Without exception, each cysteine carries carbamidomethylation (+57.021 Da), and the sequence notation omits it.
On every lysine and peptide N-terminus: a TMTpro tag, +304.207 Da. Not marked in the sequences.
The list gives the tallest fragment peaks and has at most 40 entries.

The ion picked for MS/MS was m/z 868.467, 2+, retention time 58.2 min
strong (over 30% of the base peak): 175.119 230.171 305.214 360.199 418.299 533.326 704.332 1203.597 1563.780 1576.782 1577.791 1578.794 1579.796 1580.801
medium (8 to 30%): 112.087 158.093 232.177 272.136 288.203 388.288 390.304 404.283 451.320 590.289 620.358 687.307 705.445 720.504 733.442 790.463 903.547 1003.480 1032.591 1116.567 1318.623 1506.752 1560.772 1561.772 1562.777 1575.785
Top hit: LDSIGLENTEANR (90%)
Modifications: only the fixed ones
Theoretical neutral mass: 1734.9073 Da
Explained intensity: 53%
Backbone bonds with an ion: 10 of 12
Precursor neutral mass: 1734.919 Da
Peaks accounted for: imm(R-NH3) = 112.09; y(1)-NH3 = 158.09; y(1) = 175.12; y(2)-NH3 = 272.14; intact tag = 305.21; y(3) = 360.20; a(1) = 390.30; b(1) = 418.30; b(2) = 533.33; y(5) = 590.29; b(3) = 620.36; y(6)-NH3 = 687.31; y(6) = 704.33; a(4) = 705.45; b(4) = 733.44; b(5) = 790.46; b(6) = 903.55; y(9) = 1003.48; b(7) = 1032.59; y(10) = 1116.57; y(11) = 1203.60; y(12) = 1318.62

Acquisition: The sample under study is from Arabidopsis thaliana. Protease used: trypsin. MS/MS on Q Exactive HF, fragmentation by HCD.